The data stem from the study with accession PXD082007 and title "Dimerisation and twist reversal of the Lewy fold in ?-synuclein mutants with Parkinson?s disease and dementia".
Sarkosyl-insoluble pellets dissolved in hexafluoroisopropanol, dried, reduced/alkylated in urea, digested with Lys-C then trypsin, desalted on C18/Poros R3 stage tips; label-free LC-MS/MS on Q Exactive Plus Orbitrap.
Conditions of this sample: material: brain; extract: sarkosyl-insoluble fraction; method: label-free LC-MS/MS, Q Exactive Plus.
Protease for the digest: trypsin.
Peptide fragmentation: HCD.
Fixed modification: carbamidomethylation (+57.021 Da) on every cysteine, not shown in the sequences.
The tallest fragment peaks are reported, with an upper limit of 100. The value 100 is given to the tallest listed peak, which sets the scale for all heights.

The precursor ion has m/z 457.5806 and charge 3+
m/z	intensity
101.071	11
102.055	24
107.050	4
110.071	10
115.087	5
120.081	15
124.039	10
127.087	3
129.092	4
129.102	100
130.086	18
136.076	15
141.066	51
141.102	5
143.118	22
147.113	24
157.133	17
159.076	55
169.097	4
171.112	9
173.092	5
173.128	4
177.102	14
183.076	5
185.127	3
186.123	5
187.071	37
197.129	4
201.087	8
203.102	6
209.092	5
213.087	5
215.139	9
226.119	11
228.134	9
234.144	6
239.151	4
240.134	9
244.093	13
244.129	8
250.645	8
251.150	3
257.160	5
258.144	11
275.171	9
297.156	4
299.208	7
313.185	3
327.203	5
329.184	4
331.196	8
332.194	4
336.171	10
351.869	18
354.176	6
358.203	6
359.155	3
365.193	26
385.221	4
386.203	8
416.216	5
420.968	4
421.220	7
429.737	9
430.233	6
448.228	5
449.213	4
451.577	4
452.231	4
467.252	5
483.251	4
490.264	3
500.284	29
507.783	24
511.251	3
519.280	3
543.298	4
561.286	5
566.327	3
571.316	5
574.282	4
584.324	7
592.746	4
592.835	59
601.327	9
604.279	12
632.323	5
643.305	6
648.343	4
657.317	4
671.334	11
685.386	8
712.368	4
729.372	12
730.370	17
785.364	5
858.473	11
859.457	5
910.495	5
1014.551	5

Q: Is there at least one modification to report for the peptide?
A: None to report.

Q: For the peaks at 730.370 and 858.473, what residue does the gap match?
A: Subtraction gives 128.103, which matches the residue mass of lysine (K) (128.095).

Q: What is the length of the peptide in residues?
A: Residues: 13.

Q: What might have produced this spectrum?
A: GEGLGVKETPQQK
Match probability: 0.99

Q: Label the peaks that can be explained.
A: y1 = 147.113, y2 = 275.171, y4 = 500.284, y4^2 = 250.645, y5 = 601.327, y6 = 730.370, y7 = 858.473, y7^2 = 429.737, y9 = 1014.551, y9^2 = 507.783, y11^2 = 592.835, b2 = 187.071, b3 = 244.093, y1-18 = 129.102, y1-17 = 130.086, y2-18 = 257.160, y2-17 = 258.144, y3-18 = 385.221, y3-17 = 386.203, y4-17 = 483.251, y6-18 = 712.368, y7-17^2 = 421.220, y11-17^2 = 584.324, y12-18^2 = 648.343, a2 = 159.076, prec-18^3 = 451.577, internal-GLG = 228.134, internal-GLGV = 327.203, internal-PQQ = 354.176, imm(Q) = 101.071, imm(E) = 102.055

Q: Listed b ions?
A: b2 and b3.

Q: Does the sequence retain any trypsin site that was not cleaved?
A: The number of missed sites is 1: after K7.

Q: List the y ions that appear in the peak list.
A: y1, y2, y4, y5, y6, y7, y9 and y11.

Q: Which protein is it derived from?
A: Dynactin subunit 2 (DCTN2, Q13561), residues 90 to 102.